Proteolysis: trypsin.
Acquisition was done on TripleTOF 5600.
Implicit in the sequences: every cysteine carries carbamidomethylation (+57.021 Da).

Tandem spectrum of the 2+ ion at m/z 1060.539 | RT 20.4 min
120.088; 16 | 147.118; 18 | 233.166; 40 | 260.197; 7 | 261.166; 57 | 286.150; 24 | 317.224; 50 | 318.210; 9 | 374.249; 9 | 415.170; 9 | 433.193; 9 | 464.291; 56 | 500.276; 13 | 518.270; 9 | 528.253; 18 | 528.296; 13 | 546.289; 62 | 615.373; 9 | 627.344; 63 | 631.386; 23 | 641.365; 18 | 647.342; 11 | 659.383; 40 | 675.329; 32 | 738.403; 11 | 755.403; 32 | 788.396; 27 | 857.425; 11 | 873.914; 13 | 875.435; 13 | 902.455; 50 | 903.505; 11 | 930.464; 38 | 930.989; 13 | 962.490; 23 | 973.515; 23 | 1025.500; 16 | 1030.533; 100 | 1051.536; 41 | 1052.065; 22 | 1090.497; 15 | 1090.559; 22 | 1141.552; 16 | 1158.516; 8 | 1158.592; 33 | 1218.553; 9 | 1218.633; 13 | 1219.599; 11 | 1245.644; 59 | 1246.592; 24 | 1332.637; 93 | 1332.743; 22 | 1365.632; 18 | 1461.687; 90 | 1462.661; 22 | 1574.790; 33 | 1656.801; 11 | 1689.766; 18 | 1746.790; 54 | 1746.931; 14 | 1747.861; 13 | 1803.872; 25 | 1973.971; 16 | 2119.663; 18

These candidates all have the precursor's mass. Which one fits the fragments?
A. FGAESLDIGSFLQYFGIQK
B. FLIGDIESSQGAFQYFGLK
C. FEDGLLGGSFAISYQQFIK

B, that is, FLIGDIESSQGAFQYFGLK. Matching the b and y ions to the spectrum gives 2 for A, 23 for B and 3 for C.

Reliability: confident, 99%
Peak annotations:
233.166	a2
260.197	y2
317.224	y3
374.249	b3
464.291	y4
546.289	b5
627.344	y5
631.386	a6
641.365	b6-H2O
659.383	b6
755.403	y6
857.425	b8-H2O
873.914	y16(2+)
875.435	b8
930.464	y17(2+)
962.490	b9
973.515	y8
1030.533	y9
1051.536	parent-H2O(2+)
1090.559	b10
1141.552	y10-NH3
1158.592	y10
1245.644	y11
1332.637	y12
1461.687	y13
1574.790	y14
1656.801	b15
1803.872	b16
1973.971	b18